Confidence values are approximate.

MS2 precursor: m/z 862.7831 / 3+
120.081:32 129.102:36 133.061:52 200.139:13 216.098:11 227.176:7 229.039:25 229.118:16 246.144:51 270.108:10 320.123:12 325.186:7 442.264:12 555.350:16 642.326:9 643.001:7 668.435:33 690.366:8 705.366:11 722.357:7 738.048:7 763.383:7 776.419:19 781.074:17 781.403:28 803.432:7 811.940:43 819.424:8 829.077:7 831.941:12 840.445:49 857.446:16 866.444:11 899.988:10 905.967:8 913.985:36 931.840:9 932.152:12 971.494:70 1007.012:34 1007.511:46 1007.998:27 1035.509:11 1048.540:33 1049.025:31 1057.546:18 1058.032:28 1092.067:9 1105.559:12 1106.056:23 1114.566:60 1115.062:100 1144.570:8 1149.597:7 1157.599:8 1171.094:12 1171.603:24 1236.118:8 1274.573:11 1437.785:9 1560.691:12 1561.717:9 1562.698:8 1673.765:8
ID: KALEIIPRQLC(cam)DNAGFDATNILN (0.99)
Elemental formula: C112H184N32O36S
Precursor mass error: +0.1 ppm
Protein match: T-complex protein 1 subunit eta (CCT7, Q99832)
Position in protein: 440-462
Species: Homo sapiens
Measured neutral mass: 2585.327 Da
Order not fixed by the main ion series: K1-A2, L3-E4, P7-D12
Assignments:
120.081 32 imm(F)
129.102 36 unassigned
133.061 52 y1
200.139 13 b2
216.098 11 int TN
227.176 7 int II
229.039 25 unassigned
229.118 16 y2-17
246.144 51 y2
270.108 10 unassigned
320.123 12 int GFD
325.186 7 unassigned
442.264 12 b4
555.350 16 b5
642.326 9 unassigned
643.001 7 unassigned
668.435 33 b6
690.366 8 unassigned
705.366 11 unassigned
722.357 7 unassigned
738.048 7 unassigned
763.383 7 unassigned
776.419 19 b13^2
781.074 17 unassigned
781.403 28 unassigned
803.432 7 unassigned
811.940 43 b14^2
819.424 8 unassigned
829.077 7 unassigned
831.941 12 b15-17^2
840.445 49 b15^2
857.446 16 unassigned
866.444 11 unassigned
899.988 10 unassigned
905.967 8 unassigned
913.985 36 b16^2
931.840 9 unassigned
932.152 12 unassigned
971.494 70 b17^2
1007.012 34 b18^2
1007.511 46 b18^2 iso1
1007.998 27 unassigned
1035.509 11 y10
1048.540 33 b19-18^2
1049.025 31 b19-17^2
1057.546 18 b19^2
1058.032 28 unassigned
1092.067 9 unassigned
1105.559 12 b20-18^2
1106.056 23 b20-17^2
1114.566 60 b20^2
1115.062 100 b20^2 iso1
1144.570 8 unassigned
1149.597 7 unassigned
1157.599 8 unassigned
1171.094 12 b21^2
1171.603 24 b21^2 iso1
1236.118 8 unassigned
1274.573 11 unassigned
1437.785 9 b12
1560.691 12 unassigned
1561.717 9 unassigned
1562.698 8 unassigned
1673.765 8 unassigned

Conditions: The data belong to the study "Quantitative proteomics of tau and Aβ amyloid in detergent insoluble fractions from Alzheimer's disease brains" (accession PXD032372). The sample derives from Homo sapiens. Experimental condition: material: frontal cortex; clinical group: Alzheimer's disease. Protease used: Lys-N. The instrument in this experiment was Orbitrap Eclipse; ions were fragmented by HCD.